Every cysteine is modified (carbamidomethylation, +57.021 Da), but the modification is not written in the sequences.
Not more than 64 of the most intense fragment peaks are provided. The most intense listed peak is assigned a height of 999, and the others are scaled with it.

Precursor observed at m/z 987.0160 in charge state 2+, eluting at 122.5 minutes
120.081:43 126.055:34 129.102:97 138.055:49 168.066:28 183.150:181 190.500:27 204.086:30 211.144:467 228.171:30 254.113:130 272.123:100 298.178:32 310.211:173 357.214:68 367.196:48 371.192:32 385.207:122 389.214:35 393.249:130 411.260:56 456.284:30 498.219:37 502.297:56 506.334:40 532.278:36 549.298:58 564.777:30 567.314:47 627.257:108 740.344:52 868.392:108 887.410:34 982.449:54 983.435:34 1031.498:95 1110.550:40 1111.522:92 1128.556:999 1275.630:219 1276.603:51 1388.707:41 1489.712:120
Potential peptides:
* SSPLVTLFPPSSEELGANK	0.90
Modifications: none | Formula: C88H141N21O30 | Precursor error: +1.1 ppm | Bonds covered: 8 of 18 | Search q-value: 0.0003 | Precursor neutral mass: 1972.017 Da | Order not shown by the fragments: S1-P3, V5-T6, P10-E14, G16-K19
Peak annotations: y4 389.21; y5 502.30; y10 1031.50; y11 1128.56; y11^2 564.78; y12 1275.63; y13 1388.71; b3 272.12; b4 385.21; y1-H2O 129.10; y11-H2O 1110.55; y11-NH3 1111.52; b3-H2O 254.11; b4-H2O 367.20; b6-H2O 567.31; a4 357.21; int(PL-CO) 183.15; int(PL) 211.14; int(SPL) 298.18; int(PLV) 310.21; int(ELGA) 371.19; int(PLVT) 411.26; int(PPSSE) 498.22; int(PPSSEE) 627.26; imm F 120.08

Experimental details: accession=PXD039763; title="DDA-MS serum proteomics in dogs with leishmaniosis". Species sampled: Canis lupus familiaris. Digestion protease: trypsin. Note that the instrument was Q Exactive.